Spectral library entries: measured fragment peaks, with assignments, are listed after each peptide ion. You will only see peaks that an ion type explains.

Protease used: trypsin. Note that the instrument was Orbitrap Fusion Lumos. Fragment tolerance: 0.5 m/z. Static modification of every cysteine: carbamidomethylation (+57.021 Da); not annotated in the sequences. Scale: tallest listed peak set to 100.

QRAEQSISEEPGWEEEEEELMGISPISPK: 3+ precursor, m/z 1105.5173
147.1 (int. 18)[y1+] 159.1 (int. 40)[imm(W)] 244.2 (int. 71)[y2+] 313.1 (int. 18)[y3-H2O+] 331.2 (int. 72)[y3+] 485.2 (int. 20)[b4+] 541.3 (int. 76)[y5+] 542.2 (int. 33)[y5+ M+1]
613.3 (int. 17)[b5+] 628.3 (int. 100)[y6+] 629.3 (int. 28)[y6+ M+1] 672.3 (int. 12)[a6+] 700.2 (int. 28)[b6+] 741.3 (int. 21)[y7+] 798.4 (int. 69)[y8+] 799.4 (int. 41)[y8+ M+1]
813.4 (int. 41)[b7+] 872.4 (int. 9)[a8+] 900.4 (int. 15)[b8+] 929.4 (int. 25)[y9+] 930.5 (int. 12)[y9+ M+1]
Chance of being right: 99%